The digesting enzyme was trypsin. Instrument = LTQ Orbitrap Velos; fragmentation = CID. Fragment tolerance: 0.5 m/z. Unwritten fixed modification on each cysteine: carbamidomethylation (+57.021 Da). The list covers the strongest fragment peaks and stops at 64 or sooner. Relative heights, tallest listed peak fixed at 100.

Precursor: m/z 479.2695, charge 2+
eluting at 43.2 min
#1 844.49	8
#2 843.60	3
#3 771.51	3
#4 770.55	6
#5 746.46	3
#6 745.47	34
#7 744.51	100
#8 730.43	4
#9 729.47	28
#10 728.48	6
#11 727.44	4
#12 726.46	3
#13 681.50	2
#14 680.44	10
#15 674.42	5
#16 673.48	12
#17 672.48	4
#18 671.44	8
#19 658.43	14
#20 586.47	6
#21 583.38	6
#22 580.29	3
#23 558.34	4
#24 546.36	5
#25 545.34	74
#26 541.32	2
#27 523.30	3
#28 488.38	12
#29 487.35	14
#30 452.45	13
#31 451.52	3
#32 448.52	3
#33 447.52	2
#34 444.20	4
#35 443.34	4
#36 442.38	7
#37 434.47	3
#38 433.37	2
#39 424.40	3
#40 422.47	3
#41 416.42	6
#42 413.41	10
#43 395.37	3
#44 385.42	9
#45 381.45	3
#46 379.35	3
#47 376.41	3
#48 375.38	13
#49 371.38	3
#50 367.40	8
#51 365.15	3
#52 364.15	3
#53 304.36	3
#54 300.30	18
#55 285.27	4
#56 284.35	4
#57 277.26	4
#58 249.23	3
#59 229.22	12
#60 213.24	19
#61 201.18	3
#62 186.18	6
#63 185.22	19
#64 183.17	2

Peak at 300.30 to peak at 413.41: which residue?
The gap equals 113.11 and corresponds to leucine or isoleucine (L/I), which has a residue mass of 113.08.

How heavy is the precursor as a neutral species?
From (m/z − 1.00728) × 2 we get 956.524 Da.

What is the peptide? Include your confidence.
IDALGLAER, 0.99

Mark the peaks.
201.18 = a2; 229.22 = b2; 300.30 = b3; 304.36 = y2; 375.38 = y3; 376.41 = y3 isotope; 395.37 = b4-H2O; 413.41 = b4; 442.38 = a5; 452.45 = b5-H2O; 488.38 = y4; 545.34 = y5; 546.36 = y5 isotope; 583.38 = b6; 658.43 = y6; 729.47 = y7; 730.43 = y7 isotope; 844.49 = y8

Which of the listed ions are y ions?
y2, y3, y4, y5, y6, y7 and y8.

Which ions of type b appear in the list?
b2, b3, b4 and b6.

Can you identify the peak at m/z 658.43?
m/z 658.43 is assigned as y6, that is, the last 6 residues (LGLAER), charge 1+.

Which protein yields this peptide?
Glycosyl transferase (PP_4938, Q88D89), residues 259 to 267.